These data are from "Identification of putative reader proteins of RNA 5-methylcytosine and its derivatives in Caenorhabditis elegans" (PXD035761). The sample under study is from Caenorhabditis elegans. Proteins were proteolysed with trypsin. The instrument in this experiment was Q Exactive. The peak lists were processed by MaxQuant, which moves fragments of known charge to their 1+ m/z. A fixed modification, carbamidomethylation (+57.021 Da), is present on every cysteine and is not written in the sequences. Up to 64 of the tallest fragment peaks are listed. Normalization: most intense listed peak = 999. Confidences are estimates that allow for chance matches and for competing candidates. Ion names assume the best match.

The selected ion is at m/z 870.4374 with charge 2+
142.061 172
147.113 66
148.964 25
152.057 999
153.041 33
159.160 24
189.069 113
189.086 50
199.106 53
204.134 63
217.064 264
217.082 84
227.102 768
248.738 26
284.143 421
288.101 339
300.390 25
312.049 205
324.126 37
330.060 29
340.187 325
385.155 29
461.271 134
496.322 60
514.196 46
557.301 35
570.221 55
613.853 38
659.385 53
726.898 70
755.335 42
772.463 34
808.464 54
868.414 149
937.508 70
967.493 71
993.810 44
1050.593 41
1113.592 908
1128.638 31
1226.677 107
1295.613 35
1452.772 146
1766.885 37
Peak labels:
147.113: y1 +K
496.322: y4 +HLV
659.385: y5 +Y
772.463: y6 +L
1113.592: y9 +PED
557.301: y9 2+
1226.677: y10 +L
1452.772: y12 +PE
726.898: y12 2+
217.064: b2 +(+27.99)-GM
288.101: b3 +A
385.155: b4 +P
514.196: b5 +E
189.069: a2
340.187: internal PEL
755.335: internal PEDLYH
Top hit: (+27.99)-GMAPELPEDLYHLVK (prob. 85%)
Modifications: formylation on the N-terminus; Calculated mass: 1738.8600 Da; Precursor error: +0.1 ppm; Share of listed intensity explained: 41%; Cleavages seen: 9 of 14; Source protein: Small ribosomal subunit protein uS15 (rps-13, P51404); Position in protein: 79-93